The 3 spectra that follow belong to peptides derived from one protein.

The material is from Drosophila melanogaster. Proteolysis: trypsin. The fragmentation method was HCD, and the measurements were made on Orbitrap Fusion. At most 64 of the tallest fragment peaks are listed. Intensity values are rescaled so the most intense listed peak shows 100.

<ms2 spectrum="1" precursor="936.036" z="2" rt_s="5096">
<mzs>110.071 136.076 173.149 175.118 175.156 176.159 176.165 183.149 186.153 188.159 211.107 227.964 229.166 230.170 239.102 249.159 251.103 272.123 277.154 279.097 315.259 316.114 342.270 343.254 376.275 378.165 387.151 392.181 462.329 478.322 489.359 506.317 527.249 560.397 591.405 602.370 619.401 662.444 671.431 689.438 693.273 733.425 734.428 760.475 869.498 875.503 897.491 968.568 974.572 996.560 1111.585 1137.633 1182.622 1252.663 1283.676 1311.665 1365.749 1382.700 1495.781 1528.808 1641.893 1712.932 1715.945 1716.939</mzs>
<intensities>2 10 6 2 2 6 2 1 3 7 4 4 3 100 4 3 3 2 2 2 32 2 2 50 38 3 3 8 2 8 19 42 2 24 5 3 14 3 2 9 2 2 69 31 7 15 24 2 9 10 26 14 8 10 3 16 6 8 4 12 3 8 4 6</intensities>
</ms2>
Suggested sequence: [TMT6plex]-IYIDYVDAEALK[TMT6plex]
Certainty: 0.99
Competing matches: none in contention
Matched peaks:
136.076 → Imm-Y
230.170 → cleaved tag
249.159 → YI-28 internal
251.103 → DY-28 internal
272.123 → AEA internal
277.154 → YI internal
279.097 → DY internal
315.259 → a1
316.114 → DAE internal
343.254 → b1
376.275 → y1
378.165 → DYV internal
387.151 → DAEA internal
392.181 → YID internal
478.322 → a2
489.359 → y2
506.317 → b2
560.397 → y3
591.405 → a3
619.401 → b3
671.431 → y4-18
689.438 → y4
734.428 → b4
760.475 → y5
869.498 → a5
875.503 → y6
897.491 → b5
968.568 → a6
974.572 → y7
996.560 → b6
1111.585 → b7
1137.633 → y8
1182.622 → b8
1252.663 → y9
1283.676 → a9
1311.665 → b9
1365.749 → y10
1382.700 → b10
1495.781 → b11
1528.808 → y11

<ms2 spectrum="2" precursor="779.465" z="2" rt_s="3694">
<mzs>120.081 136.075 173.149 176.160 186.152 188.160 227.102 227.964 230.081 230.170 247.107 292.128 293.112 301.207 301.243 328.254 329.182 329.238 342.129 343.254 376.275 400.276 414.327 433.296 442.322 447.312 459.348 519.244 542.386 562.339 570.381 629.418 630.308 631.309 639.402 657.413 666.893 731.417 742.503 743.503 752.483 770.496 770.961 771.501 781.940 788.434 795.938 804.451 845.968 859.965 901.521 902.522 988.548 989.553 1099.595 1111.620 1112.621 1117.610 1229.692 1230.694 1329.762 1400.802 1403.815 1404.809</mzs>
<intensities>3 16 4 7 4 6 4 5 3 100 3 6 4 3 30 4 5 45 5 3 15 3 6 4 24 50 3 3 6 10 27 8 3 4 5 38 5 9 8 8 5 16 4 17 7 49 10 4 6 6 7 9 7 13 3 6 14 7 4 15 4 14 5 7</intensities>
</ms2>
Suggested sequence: [TMT6plex]-VLQSLPEDAK[TMT6plex]
Certainty: 0.99
Competing matches: none in contention
Matched peaks:
227.102 → PE internal
230.170 → cleaved tag
301.243 → a1
329.182 → LQS internal
329.238 → b1
342.129 → PED internal
376.275 → y1
414.327 → a2
442.322 → b2
447.312 → y2
542.386 → a3
562.339 → y3
570.381 → b3
629.418 → a4
639.402 → b4-18
657.413 → b4
742.503 → a5
752.483 → b5-18
770.496 → b5
788.434 → y5
901.521 → y6
988.548 → y7
1111.620 → b8
1229.692 → y9

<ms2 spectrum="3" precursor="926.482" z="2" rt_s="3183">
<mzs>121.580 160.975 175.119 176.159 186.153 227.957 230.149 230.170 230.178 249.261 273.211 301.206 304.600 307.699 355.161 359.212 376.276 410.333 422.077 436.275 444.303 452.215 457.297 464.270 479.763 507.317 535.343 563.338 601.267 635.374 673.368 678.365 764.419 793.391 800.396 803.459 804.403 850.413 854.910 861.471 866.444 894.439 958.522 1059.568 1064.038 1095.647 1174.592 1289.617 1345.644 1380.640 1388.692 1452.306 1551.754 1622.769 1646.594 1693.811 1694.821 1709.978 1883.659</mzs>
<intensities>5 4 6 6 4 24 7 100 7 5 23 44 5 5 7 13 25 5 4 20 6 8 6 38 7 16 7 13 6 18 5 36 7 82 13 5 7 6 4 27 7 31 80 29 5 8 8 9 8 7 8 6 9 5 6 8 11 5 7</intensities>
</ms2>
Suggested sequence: [TMT6plex]-AYVDDTPPEQMK[TMT6plex]
Certainty: 0.99
Competing matches: none in contention
Matched peaks:
230.170 → cleaved tag
273.211 → a1
301.206 → b1
355.161 → PEQ internal
376.276 → y1
436.275 → a2
452.215 → PPEQ internal
464.270 → b2
479.763 → y6(2+)
507.317 → y2
535.343 → a3
563.338 → b3
635.374 → y3
678.365 → b4
764.419 → y4
793.391 → b5
861.471 → y5
866.444 → a6
894.439 → b6
958.522 → y6
1059.568 → y7
1174.592 → y8
1289.617 → y9
1345.644 → b10
1388.692 → y10
1551.754 → y11

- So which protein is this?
  Bifunctional glutamate/proline--tRNA ligase (GluProRS, P28668).